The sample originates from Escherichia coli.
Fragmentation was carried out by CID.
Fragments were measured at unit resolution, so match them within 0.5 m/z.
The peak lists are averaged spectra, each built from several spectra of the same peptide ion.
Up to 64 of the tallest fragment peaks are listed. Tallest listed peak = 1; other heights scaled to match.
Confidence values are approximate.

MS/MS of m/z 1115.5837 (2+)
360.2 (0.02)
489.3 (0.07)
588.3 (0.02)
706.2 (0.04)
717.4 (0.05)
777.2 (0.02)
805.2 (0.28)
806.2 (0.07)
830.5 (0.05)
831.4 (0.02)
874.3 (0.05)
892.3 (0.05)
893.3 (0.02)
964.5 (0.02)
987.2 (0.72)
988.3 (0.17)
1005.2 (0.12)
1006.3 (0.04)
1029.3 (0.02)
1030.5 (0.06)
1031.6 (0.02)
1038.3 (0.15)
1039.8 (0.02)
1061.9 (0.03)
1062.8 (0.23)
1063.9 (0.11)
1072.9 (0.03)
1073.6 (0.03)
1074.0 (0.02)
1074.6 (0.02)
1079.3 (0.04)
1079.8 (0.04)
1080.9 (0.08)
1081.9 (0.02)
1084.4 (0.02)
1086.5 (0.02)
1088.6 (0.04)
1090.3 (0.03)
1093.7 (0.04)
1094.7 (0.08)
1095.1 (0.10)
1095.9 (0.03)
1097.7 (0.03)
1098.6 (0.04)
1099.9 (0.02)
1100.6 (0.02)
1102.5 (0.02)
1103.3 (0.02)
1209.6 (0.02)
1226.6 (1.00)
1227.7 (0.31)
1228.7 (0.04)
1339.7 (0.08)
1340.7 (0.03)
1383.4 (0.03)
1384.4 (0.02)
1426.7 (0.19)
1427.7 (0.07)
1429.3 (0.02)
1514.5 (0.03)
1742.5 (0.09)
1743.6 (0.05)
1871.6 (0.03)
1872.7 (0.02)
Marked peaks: 360.2 -> y3; 489.3 -> y4; 588.3 -> y5; 717.4 -> y6; 830.5 -> y7; 831.4 -> y7 13C; 874.3 -> b8-NH3; 1030.5 -> y9; 1031.6 -> y9 13C; 1038.3 -> y19++; 1073.6 -> a10; 1209.6 -> y11-NH3; 1226.6 -> y11; 1227.7 -> y11 13C; 1339.7 -> y12; 1340.7 -> y12 13C; 1426.7 -> y13; 1427.7 -> y13 13C
Putative peptide: (+42.01)-IFTEDGVSIPVTVIEVEANR
Estimated confidence: very high, 99%
PTMs: acetylation on the N-terminus
Calculated mass: 2229.1529 Da
Bond coverage: 10 of 19